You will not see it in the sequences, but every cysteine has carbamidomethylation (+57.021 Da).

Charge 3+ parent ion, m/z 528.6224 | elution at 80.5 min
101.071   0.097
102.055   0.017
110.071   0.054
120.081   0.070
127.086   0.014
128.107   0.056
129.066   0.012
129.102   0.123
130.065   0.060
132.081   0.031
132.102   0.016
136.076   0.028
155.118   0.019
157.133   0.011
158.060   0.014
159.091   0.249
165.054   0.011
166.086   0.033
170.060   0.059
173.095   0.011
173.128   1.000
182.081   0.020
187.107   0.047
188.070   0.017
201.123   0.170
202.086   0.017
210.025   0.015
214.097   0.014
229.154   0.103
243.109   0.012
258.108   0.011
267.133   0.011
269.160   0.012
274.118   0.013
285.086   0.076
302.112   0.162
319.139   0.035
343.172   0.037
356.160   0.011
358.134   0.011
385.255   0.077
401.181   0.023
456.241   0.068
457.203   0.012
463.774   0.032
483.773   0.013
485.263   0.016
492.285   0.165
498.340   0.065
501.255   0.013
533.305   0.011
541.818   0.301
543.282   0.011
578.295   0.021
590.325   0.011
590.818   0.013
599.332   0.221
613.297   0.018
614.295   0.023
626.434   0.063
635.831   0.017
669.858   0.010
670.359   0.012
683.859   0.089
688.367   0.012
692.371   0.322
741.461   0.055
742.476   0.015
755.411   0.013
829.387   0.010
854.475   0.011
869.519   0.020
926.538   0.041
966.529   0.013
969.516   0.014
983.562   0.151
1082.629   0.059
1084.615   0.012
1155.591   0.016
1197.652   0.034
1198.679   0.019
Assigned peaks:
101.071 → imm(Q)
132.102 → y1
159.091 → imm(W)
173.128 → a2
201.123 → b2
229.154 → y2
243.109 → int GGQ
274.118 → int WD-28
302.112 → int WD
358.134 → int GGQD
385.255 → y3
401.181 → int VWD
463.774 → y8^2
483.773 → y9-17^2
492.285 → y9^2
498.340 → y4
533.305 → y10-17^2
541.818 → y10^2
590.325 → y11-18^2
590.818 → y11-17^2
599.332 → y11^2
626.434 → y5
683.859 → y12-17^2
692.371 → y12^2
741.461 → y6
869.519 → y7
926.538 → y8
966.529 → y9-17
983.562 → y9
1082.629 → y10
1197.652 → y11
Leading candidate: TVWDVGGQDKIRPL, 99%
Formula: C71H114N20O21
Mass error: -0.9 ppm
Matched intensity: 74%
Backbone bonds with an ion: 12 of 13
Order taken from the database: T1-V2

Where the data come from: Species sampled: Homo sapiens. Proteins were proteolysed with chymotrypsin. The instrument in this experiment was Q Exactive Plus; ions were fragmented by HCD.